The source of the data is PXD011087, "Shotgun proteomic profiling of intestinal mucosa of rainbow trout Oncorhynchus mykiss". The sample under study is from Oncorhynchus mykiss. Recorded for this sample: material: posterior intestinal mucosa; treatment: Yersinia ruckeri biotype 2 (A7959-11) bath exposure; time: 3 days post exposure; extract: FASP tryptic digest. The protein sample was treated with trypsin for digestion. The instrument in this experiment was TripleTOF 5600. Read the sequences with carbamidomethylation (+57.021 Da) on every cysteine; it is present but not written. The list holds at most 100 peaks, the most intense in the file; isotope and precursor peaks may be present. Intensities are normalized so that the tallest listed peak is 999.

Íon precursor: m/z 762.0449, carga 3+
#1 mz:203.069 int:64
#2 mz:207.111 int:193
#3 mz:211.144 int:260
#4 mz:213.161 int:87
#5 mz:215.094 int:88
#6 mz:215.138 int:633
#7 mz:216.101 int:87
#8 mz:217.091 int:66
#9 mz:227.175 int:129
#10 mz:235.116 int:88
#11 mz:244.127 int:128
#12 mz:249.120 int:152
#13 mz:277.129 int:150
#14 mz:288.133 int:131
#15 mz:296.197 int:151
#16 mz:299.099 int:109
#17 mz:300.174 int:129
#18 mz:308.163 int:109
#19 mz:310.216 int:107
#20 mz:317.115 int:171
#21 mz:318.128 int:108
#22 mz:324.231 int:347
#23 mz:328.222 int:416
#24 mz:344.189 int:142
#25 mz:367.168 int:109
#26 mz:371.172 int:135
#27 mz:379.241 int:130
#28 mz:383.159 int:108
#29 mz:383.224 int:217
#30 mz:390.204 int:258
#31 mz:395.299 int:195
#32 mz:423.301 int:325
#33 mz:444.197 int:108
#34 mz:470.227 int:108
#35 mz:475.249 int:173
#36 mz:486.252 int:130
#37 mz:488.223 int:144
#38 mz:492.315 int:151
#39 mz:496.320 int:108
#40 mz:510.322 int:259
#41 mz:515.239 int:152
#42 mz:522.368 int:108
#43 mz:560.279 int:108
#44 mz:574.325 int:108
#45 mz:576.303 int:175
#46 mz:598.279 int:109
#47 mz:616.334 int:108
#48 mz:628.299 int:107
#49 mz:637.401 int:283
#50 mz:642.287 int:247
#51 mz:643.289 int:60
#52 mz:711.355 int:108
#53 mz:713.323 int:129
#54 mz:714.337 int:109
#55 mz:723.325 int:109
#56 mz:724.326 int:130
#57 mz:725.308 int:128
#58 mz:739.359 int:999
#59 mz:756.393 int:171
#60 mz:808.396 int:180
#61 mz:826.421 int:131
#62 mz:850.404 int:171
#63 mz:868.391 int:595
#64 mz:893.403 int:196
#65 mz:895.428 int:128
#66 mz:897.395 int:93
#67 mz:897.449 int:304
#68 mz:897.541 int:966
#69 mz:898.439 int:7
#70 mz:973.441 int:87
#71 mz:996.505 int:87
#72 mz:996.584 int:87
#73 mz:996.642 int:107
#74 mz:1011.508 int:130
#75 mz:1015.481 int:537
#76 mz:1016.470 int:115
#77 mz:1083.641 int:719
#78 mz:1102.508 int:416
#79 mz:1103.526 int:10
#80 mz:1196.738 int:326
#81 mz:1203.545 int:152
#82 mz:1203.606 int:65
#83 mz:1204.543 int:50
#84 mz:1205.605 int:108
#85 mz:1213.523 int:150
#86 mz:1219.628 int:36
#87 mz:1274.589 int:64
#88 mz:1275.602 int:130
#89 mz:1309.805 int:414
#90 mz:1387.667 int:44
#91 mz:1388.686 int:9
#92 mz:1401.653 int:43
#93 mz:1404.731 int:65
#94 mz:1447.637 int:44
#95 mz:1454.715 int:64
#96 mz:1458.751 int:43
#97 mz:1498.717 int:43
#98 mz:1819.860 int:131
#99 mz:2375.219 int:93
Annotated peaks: 576.303: y5 | 739.359: y6 | 868.391: y7 | 1015.481: y8 | 1102.508: y9 | 1203.545: y10 | 1274.589: y11 | 1387.667: y12 | 897.449: b8 | 850.404: y7-H2O | 1498.717: y13-NH3 | 642.287: int(PTWEQ) | 643.289: int(PTWEQ) iso1 | 1204.543: y10 iso1
Candidates, best first:
1) ALAPTWEQLATSFEYSDNIK 90%
Modifications: none
Molecular formula: C104H154N24O34
Precursor mass error: +3.0 ppm
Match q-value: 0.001
Neutral mass: 2283.113 Da